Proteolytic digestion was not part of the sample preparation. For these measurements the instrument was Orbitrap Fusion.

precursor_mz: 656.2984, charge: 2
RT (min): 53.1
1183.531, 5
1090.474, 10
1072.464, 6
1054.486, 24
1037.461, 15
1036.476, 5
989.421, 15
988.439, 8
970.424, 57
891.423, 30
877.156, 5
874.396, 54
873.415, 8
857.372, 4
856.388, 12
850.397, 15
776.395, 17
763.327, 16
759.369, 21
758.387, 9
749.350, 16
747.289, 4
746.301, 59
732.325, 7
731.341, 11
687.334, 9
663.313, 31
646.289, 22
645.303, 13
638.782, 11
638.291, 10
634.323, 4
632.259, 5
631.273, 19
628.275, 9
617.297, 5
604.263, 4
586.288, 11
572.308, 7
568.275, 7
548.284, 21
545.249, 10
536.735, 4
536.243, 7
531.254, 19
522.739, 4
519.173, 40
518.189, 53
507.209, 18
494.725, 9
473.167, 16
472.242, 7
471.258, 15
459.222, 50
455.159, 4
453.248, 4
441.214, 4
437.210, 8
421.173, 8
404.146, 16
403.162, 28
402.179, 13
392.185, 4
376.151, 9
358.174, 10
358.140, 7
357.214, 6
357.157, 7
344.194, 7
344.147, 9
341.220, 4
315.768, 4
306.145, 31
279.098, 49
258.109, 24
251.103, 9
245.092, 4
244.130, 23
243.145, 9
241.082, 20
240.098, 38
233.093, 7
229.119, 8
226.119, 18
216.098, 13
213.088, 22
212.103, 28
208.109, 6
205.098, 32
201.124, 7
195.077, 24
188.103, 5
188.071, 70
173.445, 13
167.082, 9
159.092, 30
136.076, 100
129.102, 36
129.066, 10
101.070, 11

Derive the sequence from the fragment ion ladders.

For precursor m/z 656.2984 and charge 2+: neutral mass 1310.582 Da.

y series read C-terminus first; origin at water plus a proton (19.018):
y1 205.098: +186.080 = W
y2 306.145: +101.047 = T
y4 548.284: +242.139 = possibly E + L/I, or K + N
y5 663.313: +115.029 = D
y6 776.395: +113.082 = L/I
y7 891.423: +115.028 = D
y8 1054.486: +163.063 = Y
y9 1183.531: +129.045 = E
From the end of the y ladder to the whole peptide (MH+): 128.06 = Q

b series from the N-terminal end, starting value H+ (1.007):
b2 258.109: +257.102 = possibly A + W, or E + Q
b3 421.173: +163.064 = Y

Sequence with mass gaps: QEYDLD{242.139}TW. Any L could be I.

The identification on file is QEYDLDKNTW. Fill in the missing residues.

KN weighs 242.138, for the gap of 242.139.
Its calculated mass is 1310.578 Da, and the precursor gives 1310.582.

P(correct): 0.99
Annotated peaks: a1 101.070, Imm-Y 136.076, Imm-W 159.092, int. NT-CO 188.103, int. DL-CO 201.124, y1 205.098, int. NT 216.098, int. DL 229.119, b2-H2O 240.098, b2-NH3 241.082, int. KN 243.145, int. DK 244.130, int. YD-CO 251.103, b2 258.109, int. YD 279.098, y2 306.145, int. DLD 344.147, int. KNT 344.194, int. LDK 357.214, int. DKN 358.174, int. YDL 392.185, y3-H2O 402.179, b3-H2O 403.162, b3-NH3 404.146, b3 421.173, y7-H2O 2+ 437.210, int. DKNT 459.222, int. LDKN 471.258, int. DLDK 472.242, b8-H2O 2+ 494.725, int. YDLD 507.209, b4-H2O 518.189, b4-NH3 519.173, y4-NH3 531.254, b9-H2O 2+ 545.249, y4 548.284, b5-H2O 631.273, b5-NH3 632.259, y5-H2O 645.303, y5-NH3 646.289, y5 663.313, b6-H2O 746.301, b6-NH3 747.289, y6-H2O 758.387, y6-NH3 759.369, y6 776.395, y7-H2O 873.415, b7-H2O 874.396, y7 891.423, b8-H2O 988.439, b8-NH3 989.421, y8-H2O 1036.476, y8-NH3 1037.461, y8 1054.486, b9-NH3 1090.474, y9 1183.531